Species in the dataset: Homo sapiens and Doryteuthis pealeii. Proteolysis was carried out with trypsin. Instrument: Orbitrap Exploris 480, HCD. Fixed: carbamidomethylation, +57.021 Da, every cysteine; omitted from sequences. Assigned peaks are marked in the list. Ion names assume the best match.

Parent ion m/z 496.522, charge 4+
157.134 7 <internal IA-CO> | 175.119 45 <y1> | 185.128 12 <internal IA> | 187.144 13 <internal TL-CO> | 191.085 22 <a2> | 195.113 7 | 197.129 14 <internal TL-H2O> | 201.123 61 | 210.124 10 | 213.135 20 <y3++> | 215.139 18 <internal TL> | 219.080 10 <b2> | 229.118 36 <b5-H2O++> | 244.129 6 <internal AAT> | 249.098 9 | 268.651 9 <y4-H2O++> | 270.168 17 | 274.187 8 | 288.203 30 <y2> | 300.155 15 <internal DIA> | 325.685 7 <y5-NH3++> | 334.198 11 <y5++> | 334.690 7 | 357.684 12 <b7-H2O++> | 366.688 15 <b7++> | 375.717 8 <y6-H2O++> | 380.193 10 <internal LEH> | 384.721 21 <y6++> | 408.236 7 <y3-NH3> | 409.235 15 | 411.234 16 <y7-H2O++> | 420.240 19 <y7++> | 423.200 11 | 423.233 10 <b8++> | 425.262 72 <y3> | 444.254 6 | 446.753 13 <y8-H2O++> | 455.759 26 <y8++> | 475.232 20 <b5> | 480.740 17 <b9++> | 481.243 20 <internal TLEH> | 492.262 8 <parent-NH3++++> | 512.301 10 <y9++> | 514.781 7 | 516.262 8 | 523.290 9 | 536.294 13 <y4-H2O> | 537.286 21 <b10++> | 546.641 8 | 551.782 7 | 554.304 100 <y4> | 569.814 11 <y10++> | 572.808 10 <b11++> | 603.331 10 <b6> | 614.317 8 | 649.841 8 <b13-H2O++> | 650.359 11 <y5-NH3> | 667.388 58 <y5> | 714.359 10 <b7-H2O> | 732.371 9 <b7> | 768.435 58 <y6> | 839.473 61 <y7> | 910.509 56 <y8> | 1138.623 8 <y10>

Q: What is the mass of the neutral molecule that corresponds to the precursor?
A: Mass (neutral) 1982.059 Da, computed as (m/z − 1.00728) × 4.

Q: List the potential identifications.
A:
  M[Oxidation]AKGAKEIDIAATLEHLR	confident, 99%

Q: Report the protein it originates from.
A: Receptor-type tyrosine-protein phosphatase N2 (PTPRN2, Q92932, Homo sapiens), residues 965 to 982.

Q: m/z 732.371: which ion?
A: At m/z 732.371: b7, corresponding to the first 7 residues (MAKGAKE), charge 1+.

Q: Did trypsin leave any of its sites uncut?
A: After K3 and K6; 2 in total.